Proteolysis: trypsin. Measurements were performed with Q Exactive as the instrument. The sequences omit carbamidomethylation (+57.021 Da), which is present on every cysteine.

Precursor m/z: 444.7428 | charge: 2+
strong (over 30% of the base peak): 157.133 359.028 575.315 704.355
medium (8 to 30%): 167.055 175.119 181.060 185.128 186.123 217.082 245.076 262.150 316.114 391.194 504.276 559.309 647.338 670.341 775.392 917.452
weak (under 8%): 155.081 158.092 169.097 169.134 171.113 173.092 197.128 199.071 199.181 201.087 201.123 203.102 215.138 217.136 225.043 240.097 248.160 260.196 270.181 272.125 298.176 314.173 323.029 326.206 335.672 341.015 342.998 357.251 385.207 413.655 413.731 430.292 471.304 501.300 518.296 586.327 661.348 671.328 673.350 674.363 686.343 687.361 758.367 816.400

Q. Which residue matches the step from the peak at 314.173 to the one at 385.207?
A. The gap amounts to 71.034; the matching residue is alanine (A) at residue mass 71.037.

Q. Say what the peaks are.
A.
157.133	a(2)
158.092	y(1)-NH3
175.119	y(1)
185.128	b(2)
262.150	y(2)
272.125	int AEA
314.173	b(3)
385.207	b(4)
391.194	y(3)
504.276	y(4)
575.315	y(5)
686.343	y(6)-H2O
704.355	y(6)
758.367	y(7)-NH3
775.392	y(7)

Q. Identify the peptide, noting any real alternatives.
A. LAEAIESR
Est. probability: 0.99

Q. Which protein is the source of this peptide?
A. Trk system potassium uptake protein TrkA (trkA, Q9I7B0), residues 246 to 253.

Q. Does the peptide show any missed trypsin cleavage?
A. Missed cleavages: none.

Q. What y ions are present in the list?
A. y1, y2, y3, y4, y5, y6 and y7.